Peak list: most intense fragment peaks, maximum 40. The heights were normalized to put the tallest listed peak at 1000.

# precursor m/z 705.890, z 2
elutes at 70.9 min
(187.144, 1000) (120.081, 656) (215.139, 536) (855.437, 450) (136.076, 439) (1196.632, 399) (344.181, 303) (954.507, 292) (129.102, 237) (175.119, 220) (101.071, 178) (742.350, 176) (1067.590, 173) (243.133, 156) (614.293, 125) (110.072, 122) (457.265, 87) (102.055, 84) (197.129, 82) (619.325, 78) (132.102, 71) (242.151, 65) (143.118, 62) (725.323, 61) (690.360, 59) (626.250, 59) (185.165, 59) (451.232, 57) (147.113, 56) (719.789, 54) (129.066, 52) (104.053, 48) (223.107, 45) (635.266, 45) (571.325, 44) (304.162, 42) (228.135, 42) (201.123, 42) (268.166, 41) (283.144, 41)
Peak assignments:
  101.071 imm. Q
  102.055 imm. E
  120.081 imm. F
  136.076 imm. Y
  175.119 y(1)
  187.144 a(2)
  197.129 b(2)-H2O
  215.139 b(2)
  242.151 LQ internal
  243.133 IE internal
  304.162 y(2)
  344.181 b(3)
  451.232 y(3)
  457.265 b(4)
  614.293 y(4)
  725.323 y(5)-NH3
  742.350 y(5)
  855.437 y(6)
  954.507 y(7)
  1067.590 y(8)
  1196.632 y(9)
Leading candidate: TIELVLQYFER
Chance of being right: 99%
Modifications: none | Calculated mass: 1409.7555 Da | Intensity explained: 82% | Bond coverage: 9 of 10 | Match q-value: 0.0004 | Taxon: Drosophila melanogaster | Observed mass: 1409.765 Da

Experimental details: The sample under study is from Drosophila melanogaster. Sample conditions: strain: w1118; material: ovary; genotype: wild type (control); time: 3-5 days old; treatment: Nxf3 immunoprecipitation; extract: anti-Nxf3 immunoprecipitate, on-bead trypsin digest. Digestion was done with trypsin. Fragmentation: HCD; instrument: Q Exactive HF.